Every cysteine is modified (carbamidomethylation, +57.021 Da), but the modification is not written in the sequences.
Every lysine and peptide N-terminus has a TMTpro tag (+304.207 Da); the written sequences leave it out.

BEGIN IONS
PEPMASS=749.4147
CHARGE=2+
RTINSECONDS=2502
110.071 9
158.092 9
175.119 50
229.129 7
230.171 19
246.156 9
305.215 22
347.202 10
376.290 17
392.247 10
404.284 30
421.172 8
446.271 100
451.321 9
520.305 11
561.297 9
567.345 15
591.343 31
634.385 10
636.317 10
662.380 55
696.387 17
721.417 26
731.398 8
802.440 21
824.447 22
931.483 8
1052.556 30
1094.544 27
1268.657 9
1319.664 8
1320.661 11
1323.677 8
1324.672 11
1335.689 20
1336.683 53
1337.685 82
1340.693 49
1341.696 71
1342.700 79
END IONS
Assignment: VYEQLDVTAR [0.99]
Calculated monoisotopic mass: 1496.8159 Da; Bond coverage: 9 of 9; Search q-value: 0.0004; Protein match: Cerebellar degeneration-related protein 2 (CDR2, Q01850); Position in protein: 83-92; Organism: Homo sapiens; Residues whose order the peaks leave open: none
Peak annotations:
158.092: y1-17
175.119: y1
229.129: y2-17
246.156: y2
305.215: tag ion
347.202: y3
376.290: a1
404.284: b1
421.172: internal YEQ
446.271: y4
561.297: y5
567.345: b2
696.387: b3
802.440: y7
824.447: b4
931.483: y8
1052.556: b6
1094.544: y9

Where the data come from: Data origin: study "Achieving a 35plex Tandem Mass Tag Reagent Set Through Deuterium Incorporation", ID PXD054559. The sample comes from Homo sapiens. Recorded for this sample: material: cells. Proteins were subjected to digestion with trypsin. Fragmentation used: HCD.